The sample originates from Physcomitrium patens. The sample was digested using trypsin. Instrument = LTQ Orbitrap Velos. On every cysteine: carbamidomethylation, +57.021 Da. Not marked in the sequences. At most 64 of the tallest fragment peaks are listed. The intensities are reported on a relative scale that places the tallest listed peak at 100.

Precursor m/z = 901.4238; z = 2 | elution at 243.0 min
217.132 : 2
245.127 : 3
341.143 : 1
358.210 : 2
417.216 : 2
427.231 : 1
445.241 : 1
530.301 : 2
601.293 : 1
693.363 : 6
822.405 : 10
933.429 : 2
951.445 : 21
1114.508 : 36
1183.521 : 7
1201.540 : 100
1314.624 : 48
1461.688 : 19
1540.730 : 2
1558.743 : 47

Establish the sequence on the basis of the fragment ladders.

A precursor at m/z 901.4238 with charge 2+ means a neutral mass of 1800.833 Da.

The y series is read from the C-terminus and starts from water plus a proton (19.018):
y ion 417.216: +398.198 = an unassigned stretch
y ion 530.301: +113.085 = L/I
y ion 693.363: +163.062 = Y
y ion 822.405: +129.042 = E
y ion 951.445: +129.040 = E
y ion 1114.508: +163.063 = Y
y ion 1201.540: +87.032 = S
y ion 1314.624: +113.084 = L/I
y ion 1461.688: +147.064 = F
y ion 1558.743: +97.055 = P
Gap between the last y ion and the whole peptide (MH+): 243.10 = tentatively D + Q, or E + N, or G + W, order unknown

Start at 1.007 (a proton) and follow the b series from the N-terminus:
b ion 341.143: +340.136 = an unassigned stretch
b ion 601.293: +260.150 = tentatively F + L/I, order unknown

Putting the steps together: [243.10 Da]PFLSYEEYL[398.198 Da]. This is not a full sequence. L is written for L/I.

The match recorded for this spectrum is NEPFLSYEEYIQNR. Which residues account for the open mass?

NE accounts for the 243.10 gap (calc. 243.086).
QNR accounts for the 398.198 gap (calc. 398.203).
The whole peptide comes to 1800.832 Da, against 1800.833 measured.

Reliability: high
Assignments:
* 217.132 = PF-CO internal
* 245.127 = PF internal
* 341.143 = b3+
* 358.210 = PFL internal
* 417.216 = y3+
* 445.241 = PFLS internal
* 530.301 = y4+
* 601.293 = b5+
* 693.363 = y5+
* 822.405 = y6+
* 933.429 = y7-H2O+
* 951.445 = y7+
* 1114.508 = y8+
* 1183.521 = y9-H2O+
* 1201.540 = y9+
* 1314.624 = y10+
* 1461.688 = y11+
* 1540.730 = y12-H2O+
* 1558.743 = y12+